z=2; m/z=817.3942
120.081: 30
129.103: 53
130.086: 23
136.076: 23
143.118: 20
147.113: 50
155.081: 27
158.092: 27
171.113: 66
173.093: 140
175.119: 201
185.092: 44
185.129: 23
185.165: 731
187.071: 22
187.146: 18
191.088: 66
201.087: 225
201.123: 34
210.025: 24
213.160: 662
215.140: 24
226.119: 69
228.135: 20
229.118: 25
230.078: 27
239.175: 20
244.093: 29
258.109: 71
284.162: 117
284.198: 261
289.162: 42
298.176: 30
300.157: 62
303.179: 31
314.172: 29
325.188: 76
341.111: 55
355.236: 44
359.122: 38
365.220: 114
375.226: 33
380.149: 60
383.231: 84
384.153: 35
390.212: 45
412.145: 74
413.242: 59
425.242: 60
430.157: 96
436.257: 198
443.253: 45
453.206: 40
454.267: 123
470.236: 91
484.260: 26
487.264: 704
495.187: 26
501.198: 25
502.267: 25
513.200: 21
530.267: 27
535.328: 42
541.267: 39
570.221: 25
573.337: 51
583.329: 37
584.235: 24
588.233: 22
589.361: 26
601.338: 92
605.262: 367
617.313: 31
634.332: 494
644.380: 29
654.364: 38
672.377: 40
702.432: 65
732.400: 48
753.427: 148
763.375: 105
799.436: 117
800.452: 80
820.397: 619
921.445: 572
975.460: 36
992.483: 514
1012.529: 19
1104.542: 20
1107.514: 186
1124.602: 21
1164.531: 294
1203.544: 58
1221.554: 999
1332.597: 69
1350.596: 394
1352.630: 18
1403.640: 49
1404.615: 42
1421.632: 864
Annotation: 175.119 y1 +R, 289.162 y2 +N, 390.212 y3 +T, 487.264 y4 +P, 634.332 y5 +F, 763.375 y6 +E, 820.397 y7 +G, 921.445 y8 +T, 992.483 y9 +A, 1107.514 y10 +D, 1164.531 y11 +G, 1221.554 y12 +G, 1350.596 y13 +E, 1421.632 y14 +A, 213.160 b2 +LV, 284.198 b3 +A, 413.242 b4 +E, 158.092 y1-NH3, 470.236 y4-NH3, 975.460 y9-NH3, 1203.544 y12-H2O, 1332.597 y13-H2O, 1404.615 y14-NH3, 185.165 a2, 143.118 internal VA-CO, 155.081 internal AT-H2O, 171.113 internal VA, 173.093 internal AT, 187.071 internal EG, 201.087 internal AE, 230.078 internal GGD, 244.093 internal EGG, 258.109 internal AEG, 300.157 internal VAE, 359.122 internal EGGD, 120.081 imm(F)
Leading candidate: LVAEGGDATGEFPTNR (0.99)
Formula: C69H108N20O26 | Calculated mass: 1632.7744 Da | Error: -0.3 ppm | Species: Streptomyces rimosus | Observed mass: 1632.774 Da

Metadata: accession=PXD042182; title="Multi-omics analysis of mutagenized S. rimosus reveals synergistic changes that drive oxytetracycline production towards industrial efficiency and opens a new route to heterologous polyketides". Taxonomy: Streptomyces rimosus subsp. rimosus. Recorded for this sample: material: cells. The sample was digested using trypsin. The mass spectrometer was Q Exactive HF. Fragment peaks have been charge-reduced to 1+ wherever their charge could be determined.